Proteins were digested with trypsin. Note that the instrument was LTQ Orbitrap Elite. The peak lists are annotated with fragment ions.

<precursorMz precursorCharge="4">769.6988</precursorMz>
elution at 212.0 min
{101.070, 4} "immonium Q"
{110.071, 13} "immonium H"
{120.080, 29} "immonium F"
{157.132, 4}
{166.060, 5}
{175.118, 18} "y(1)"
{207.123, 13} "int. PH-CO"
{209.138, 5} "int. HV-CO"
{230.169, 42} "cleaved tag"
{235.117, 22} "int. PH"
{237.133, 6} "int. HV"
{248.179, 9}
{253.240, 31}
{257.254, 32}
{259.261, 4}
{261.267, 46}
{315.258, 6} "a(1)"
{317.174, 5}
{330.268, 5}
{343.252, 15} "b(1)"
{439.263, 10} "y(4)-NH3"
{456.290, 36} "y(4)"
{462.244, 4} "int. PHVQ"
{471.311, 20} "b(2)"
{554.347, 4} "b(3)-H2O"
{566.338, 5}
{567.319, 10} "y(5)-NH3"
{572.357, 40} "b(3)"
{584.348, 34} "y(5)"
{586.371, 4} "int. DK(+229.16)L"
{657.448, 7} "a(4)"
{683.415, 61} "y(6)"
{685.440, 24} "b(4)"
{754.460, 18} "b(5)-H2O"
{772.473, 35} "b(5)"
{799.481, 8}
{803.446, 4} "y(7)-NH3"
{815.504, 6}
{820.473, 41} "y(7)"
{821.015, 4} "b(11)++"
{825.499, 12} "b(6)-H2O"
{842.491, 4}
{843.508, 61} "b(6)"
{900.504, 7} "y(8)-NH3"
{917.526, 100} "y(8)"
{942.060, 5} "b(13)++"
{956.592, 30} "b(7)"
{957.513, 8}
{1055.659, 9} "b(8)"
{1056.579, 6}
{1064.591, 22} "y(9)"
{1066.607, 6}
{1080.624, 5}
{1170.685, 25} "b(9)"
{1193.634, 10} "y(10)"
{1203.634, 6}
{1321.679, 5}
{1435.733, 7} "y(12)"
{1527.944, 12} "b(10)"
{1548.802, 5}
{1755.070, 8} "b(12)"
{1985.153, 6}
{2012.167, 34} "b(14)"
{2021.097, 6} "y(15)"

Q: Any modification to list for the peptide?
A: Yes, namely a TMT 6/10/11-plex tag on the N-terminus and a TMT 6/10/11-plex tag on K10.

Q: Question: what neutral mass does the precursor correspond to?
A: First m/z − 1.00728, then × 4: 3074.766 Da.

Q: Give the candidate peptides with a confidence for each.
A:
1) (+229.16)-LQTLSAIVDK(+229.16)LNQEFPHVQPALR | very strong

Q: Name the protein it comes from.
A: Coiled-coil domain-containing protein 40 (MGAL_10B003440, A0A8B6EYH3), residues 634 to 656.

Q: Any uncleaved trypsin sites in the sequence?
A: Total missed: 1 (after K10).